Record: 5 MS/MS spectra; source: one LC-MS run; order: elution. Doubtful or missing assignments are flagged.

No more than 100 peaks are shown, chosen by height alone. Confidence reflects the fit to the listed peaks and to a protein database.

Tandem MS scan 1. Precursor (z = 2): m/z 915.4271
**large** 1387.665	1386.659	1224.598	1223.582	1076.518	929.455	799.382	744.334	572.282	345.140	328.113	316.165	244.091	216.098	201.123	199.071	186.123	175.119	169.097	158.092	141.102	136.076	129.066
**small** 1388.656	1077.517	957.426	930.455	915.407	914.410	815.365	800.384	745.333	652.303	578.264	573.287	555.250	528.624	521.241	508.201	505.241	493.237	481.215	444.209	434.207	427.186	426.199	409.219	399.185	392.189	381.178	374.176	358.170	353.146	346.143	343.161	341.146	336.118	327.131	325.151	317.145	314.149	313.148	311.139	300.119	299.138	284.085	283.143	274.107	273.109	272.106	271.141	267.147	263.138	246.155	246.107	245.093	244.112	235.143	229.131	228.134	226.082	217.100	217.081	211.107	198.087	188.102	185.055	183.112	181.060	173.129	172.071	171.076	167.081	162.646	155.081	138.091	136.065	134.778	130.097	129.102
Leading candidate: TNEVYFFK[Carbamidomethyl]GDYYAR - 0.75
Neutral mass: 1828.840 Da
Fragment ions:
* 136.076 = imm. Y
* 158.092 = y(1)-NH3
* 175.119 = y(1)
* 188.102 = a(2)
* 198.087 = b(2)-H2O
* 199.071 = b(2)-NH3
* 216.098 = b(2)
* 217.100 = b(2) 13C
* 226.082 = int NE-H2O
* 229.131 = y(2)-NH3
* 235.143 = int VY-CO
* 244.091 = int NE
* 245.093 = int NE 13C
* 246.155 = y(2)
* 263.138 = int VY
* 283.143 = int YF-CO
* 311.139 = int YF
* 317.145 = a(3)
* 325.151 = int NEV-H2O
* 327.131 = b(3)-H2O
* 328.113 = b(3)-NH3
* 336.118 = int GDY
* 343.161 = int NEV
* 345.140 = b(3)
* 346.143 = b(3) 13C
* 358.170 = int K[Carbamidomethyl]GD
* 392.189 = y(3)-NH3
* 409.219 = y(3)
* 426.199 = b(4)-H2O
* 427.186 = b(4)-NH3
* 444.209 = b(4)
* 505.241 = int FK[Carbamidomethyl]GD
* 555.250 = y(4)-NH3
* 572.282 = y(4)
* 573.287 = y(4) 13C
* 744.334 = y(6)
* 745.333 = y(6) 13C
* 929.455 = y(7)
* 930.455 = y(7) 13C
* 1076.518 = y(8)
* 1077.517 = y(8) 13C
* 1223.582 = y(9)
* 1386.659 = y(10)
* 1387.665 = y(10) 13C

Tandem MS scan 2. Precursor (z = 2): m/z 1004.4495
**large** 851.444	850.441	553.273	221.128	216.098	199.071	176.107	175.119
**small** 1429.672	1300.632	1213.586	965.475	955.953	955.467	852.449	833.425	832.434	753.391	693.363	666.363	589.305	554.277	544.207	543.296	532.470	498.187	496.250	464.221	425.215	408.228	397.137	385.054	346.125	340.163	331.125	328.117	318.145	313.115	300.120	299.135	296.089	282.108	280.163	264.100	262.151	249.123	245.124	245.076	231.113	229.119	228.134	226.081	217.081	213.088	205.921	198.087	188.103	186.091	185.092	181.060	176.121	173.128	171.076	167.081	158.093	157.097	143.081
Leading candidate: FTNTDESTFDPSIGAYSR - 0.99
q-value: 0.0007 | Neutral mass: 2006.884 Da
Fragment ions:
* 157.097 = int PS-CO
* 158.093 = y(1)-NH3
* 167.081 = int PS-H2O
* 175.119 = y(1)
* 176.121 = y(1) 13C
* 185.092 = int PS
* 188.103 = int TN-CO
* 198.087 = int TN-H2O
* 199.071 = int TD-H2O
* 213.088 = int DP
* 216.098 = int TN
* 217.081 = int TD
* 221.128 = a(2)
* 231.113 = b(2)-H2O
* 245.076 = int DE
* 245.124 = y(2)-NH3
* 249.123 = b(2)
* 262.151 = y(2)
* 282.108 = int DPS-H2O
* 300.120 = int DPS
* 313.115 = int NTD-H2O
* 331.125 = int NTD
* 346.125 = int TDE
* 425.215 = y(3)
* 464.221 = b(4)
* 496.250 = y(4)
* 553.273 = y(5)
* 554.277 = y(5) 13C
* 666.363 = y(6)
* 753.391 = y(7)
* 832.434 = y(8)-H2O
* 833.425 = y(8)-NH3
* 850.441 = y(8)
* 851.444 = y(8) 13C
* 852.449 = y(8) 13C2
* 965.475 = y(9)
* 1213.586 = y(11)
* 1300.632 = y(12)
* 1429.672 = y(13)

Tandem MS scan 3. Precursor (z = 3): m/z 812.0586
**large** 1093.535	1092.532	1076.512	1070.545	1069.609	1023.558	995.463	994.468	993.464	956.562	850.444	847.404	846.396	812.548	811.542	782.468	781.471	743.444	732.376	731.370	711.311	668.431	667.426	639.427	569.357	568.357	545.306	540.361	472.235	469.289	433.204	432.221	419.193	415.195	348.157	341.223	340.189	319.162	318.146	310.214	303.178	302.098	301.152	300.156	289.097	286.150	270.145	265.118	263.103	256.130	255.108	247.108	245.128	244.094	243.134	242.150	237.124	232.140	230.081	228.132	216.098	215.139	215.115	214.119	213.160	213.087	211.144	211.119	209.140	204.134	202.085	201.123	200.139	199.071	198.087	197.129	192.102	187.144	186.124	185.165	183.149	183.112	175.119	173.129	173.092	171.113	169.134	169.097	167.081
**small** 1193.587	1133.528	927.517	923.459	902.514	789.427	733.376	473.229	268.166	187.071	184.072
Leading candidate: no reliable match
Neutral mass: 2433.154 Da

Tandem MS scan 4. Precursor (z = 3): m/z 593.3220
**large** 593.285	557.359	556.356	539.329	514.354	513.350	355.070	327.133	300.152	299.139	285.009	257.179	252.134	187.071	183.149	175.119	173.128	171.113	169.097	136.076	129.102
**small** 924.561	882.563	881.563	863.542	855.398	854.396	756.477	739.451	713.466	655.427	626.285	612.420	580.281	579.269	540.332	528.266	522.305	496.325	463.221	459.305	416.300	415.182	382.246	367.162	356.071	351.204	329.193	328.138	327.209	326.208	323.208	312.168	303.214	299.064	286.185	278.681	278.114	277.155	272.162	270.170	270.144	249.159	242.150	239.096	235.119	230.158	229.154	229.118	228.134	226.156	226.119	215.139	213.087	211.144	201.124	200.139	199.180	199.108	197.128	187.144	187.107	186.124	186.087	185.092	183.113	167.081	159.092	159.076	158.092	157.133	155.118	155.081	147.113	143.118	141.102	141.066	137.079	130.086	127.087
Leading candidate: YYIGEIDPATVPLK[Carbamyl]R - 0.90
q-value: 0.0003 | Neutral mass: 1776.944 Da
Fragment ions:
* 136.076 = imm. Y
* 137.079 = imm. Y 13C
* 158.092 = y(1)-NH3
* 175.119 = y(1)
* 252.134 = int PAT-H2O
* 270.144 = int PAT
* 270.170 = y(4)-NH3++
* 272.162 = int ATV
* 278.681 = y(4)++
* 299.139 = a(2)
* 327.133 = b(2)
* 328.138 = b(2) 13C
* 329.193 = y(2)-NH3
* 382.246 = int PLK[Carbamyl]
* 415.182 = int GEID
* 459.305 = y(3)
* 463.221 = int YIGE
* 539.329 = y(4)-NH3
* 540.332 = y(4)-NH3 13C
* 556.356 = y(4)
* 557.359 = y(4) 13C
* 626.285 = b(5)
* 655.427 = y(5)
* 739.451 = y(6)-NH3
* 756.477 = y(6)
* 854.396 = b(7)
* 855.398 = b(7) 13C
* 924.561 = y(8)

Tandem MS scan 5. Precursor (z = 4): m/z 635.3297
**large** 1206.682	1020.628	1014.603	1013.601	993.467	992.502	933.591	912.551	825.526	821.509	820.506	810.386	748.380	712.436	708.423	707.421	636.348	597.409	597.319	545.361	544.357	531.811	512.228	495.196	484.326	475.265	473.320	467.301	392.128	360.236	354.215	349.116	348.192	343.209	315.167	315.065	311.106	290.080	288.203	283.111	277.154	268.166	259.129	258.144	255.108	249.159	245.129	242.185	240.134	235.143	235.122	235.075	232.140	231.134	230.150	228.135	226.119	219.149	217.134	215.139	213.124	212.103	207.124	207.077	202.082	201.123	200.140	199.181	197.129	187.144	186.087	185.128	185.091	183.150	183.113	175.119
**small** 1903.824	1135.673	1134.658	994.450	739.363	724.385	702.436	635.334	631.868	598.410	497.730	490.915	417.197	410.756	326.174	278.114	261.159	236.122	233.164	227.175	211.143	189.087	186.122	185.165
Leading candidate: N[Deamidated]TMFVPHYNLNANSIIYALKGR isolated at M+1 - 0.80
Neutral mass: 2537.290 Da (M+1 peak)
Fragment ions:
* 175.119 = y(1)
* 189.087 = a(2)
* 315.167 = int NSI
* 343.209 = y(3)-NH3
* 348.192 = int IYA
* 354.215 = y(6)++
* 360.236 = y(3)
* 410.756 = y(7)++
* 467.301 = y(8)++
* 473.320 = y(4)
* 495.196 = b(4)
* 512.228 = int PHYN
* 544.357 = y(5)
* 545.361 = y(5) 13C
* 707.421 = y(6)
* 708.423 = y(6) 13C
* 820.506 = y(7)
* 821.509 = y(7) 13C
* 933.591 = y(8)
* 1020.628 = y(9)
* 1134.658 = y(10)

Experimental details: Digested with trypsin. Method used for fragmentation: HCD.